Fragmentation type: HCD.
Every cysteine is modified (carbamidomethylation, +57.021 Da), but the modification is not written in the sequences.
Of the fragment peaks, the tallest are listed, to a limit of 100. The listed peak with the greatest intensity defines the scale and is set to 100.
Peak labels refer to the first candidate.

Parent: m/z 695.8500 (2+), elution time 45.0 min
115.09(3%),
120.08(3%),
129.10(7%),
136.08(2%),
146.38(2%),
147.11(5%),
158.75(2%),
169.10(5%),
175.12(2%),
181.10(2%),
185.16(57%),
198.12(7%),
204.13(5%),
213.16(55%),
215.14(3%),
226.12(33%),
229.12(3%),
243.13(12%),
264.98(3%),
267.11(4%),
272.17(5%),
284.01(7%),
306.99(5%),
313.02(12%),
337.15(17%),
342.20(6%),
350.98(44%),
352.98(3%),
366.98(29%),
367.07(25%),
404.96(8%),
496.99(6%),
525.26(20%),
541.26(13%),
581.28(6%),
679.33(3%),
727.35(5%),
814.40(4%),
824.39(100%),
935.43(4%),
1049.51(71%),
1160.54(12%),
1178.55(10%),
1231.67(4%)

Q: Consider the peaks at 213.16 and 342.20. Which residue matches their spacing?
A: The gap amounts to 129.04; the matching residue is glutamate (E) at residue mass 129.04.

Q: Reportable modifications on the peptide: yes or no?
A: Nope.

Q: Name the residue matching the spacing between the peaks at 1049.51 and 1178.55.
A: The residue matching the gap of 129.04 is glutamate (E), residue mass 129.04.

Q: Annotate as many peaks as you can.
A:
- y1, 147.11
- y2, 204.13
- y5, 541.26
- y6, 727.35
- y7, 824.39
- y9, 1049.51
- y9++, 525.26
- y10, 1178.55
- b2, 213.16
- b3, 342.20
- y1-H2O, 129.10
- y8-NH3, 935.43
- y10-H2O, 1160.54
- a2, 185.16
- internal PQ-CO, 198.12
- internal LE-CO, 215.14
- internal PQ, 226.12
- internal LE, 243.13
- Y immonium, 136.08

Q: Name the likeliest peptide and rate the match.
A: VLEPQPWSSYGK - very strong, 99%

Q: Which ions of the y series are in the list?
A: y1, y2, y5, y6, y7, y9 and y10.

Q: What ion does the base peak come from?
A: m/z 824.39: y7, the last 7 residues (PWSSYGK), charge 1+.